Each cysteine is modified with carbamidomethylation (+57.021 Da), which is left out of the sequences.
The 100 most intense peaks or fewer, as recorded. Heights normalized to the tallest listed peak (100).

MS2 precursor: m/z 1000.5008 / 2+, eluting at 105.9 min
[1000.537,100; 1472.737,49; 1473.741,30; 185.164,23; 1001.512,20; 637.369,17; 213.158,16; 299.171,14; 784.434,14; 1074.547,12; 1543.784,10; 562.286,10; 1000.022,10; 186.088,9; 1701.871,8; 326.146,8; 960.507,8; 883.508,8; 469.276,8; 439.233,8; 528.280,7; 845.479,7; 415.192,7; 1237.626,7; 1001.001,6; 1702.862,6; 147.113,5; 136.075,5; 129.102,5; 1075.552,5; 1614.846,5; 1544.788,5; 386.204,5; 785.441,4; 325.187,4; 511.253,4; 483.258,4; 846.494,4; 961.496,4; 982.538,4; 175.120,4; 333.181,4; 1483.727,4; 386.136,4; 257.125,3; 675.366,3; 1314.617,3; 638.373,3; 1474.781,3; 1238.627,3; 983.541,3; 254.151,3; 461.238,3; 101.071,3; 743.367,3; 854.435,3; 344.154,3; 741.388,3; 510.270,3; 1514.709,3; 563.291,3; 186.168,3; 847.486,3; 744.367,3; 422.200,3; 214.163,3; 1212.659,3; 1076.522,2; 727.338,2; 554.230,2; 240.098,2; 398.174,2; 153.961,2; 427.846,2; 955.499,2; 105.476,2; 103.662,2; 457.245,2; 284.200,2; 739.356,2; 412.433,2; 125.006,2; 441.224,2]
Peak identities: 147.113 y1 +K, 469.276 y5, 637.369 y7 +PA, 784.434 y8 +F, 883.508 y9 +V, 1472.737 y14, 1543.784 y15 +A, 1614.846 y16 +A, 1701.871 y17 +S, 186.088 b2 +NA, 299.171 b3 +I, 386.204 b4 +S, 457.245 b5 +A, 528.280 b6 +A, 129.102 y1-H2O, 439.233 b5-H2O, 510.270 b6-H2O, 511.253 b6-NH3, 1514.709 b15-NH3, 136.075 imm Y, 638.373 y7 13C, 785.441 y8 13C, 1473.741 y14 13C, 1544.788 y15 13C, 1702.862 y17 13C
Interpretation: NAISAAPDDYVVFPAPAGPK (fairly confident, 90%)
Formula: C92H138N22O28
Calculated monoisotopic mass: 1999.0051 Da
Precursor mass error: -9.0 ppm
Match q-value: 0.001
Order not fixed by the main ion series: N1-A2, P7-V11, P14-A15, P16-P19
Probable second peptide in the scan: IVADTENLVKEYEQQYNDGLITQGEK, charge 3, m/z 999.83; its peaks: 213.158 b2, 284.200 b3, 461.238 y4, 562.286 y5, 675.366 y6, 845.479 y8, 960.507 y9, 1074.547 y10

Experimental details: Digestion of the proteins employed trypsin. The fragmentation method was HCD, and the measurements were made on Orbitrap Exploris 480.